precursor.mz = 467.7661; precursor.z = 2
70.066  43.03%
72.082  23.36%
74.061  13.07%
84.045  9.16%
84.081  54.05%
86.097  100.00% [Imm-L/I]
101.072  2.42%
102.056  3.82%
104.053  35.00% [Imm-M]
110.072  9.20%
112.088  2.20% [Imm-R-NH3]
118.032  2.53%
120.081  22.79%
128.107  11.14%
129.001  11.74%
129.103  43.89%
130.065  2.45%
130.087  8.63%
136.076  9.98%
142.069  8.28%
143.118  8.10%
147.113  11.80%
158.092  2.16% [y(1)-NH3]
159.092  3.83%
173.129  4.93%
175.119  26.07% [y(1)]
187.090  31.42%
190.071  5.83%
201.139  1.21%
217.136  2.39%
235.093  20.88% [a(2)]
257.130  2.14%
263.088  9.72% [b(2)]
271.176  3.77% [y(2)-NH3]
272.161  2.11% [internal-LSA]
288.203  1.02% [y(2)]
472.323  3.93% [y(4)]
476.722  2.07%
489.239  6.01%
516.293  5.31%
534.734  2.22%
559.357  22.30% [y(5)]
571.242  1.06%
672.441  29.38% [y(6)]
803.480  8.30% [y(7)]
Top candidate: MMLSAILR (confidence 0.99)
Mods: none; Calculated monoisotopic mass: 933.5140 Da; Intensity explained: 42%; Backbone bonds with an ion: 6 of 7; Residues the ladder does not order: A5-I6

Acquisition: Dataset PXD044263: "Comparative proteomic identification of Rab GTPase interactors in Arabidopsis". Sample from Arabidopsis thaliana. Recorded for this sample: strain: Col-0; material: roots; treatment: naphthyl acetic acid; dose: 5 µM; time: 3 days after treatment (17 days growth); medium: 0.3x Murashige and Skoog, 1% sucrose, liquid; extract: anti-GFP co-immunoprecipitation of crosslinked microsomes. The proteins underwent trypsin digestion. Spectra were acquired on Q Exactive.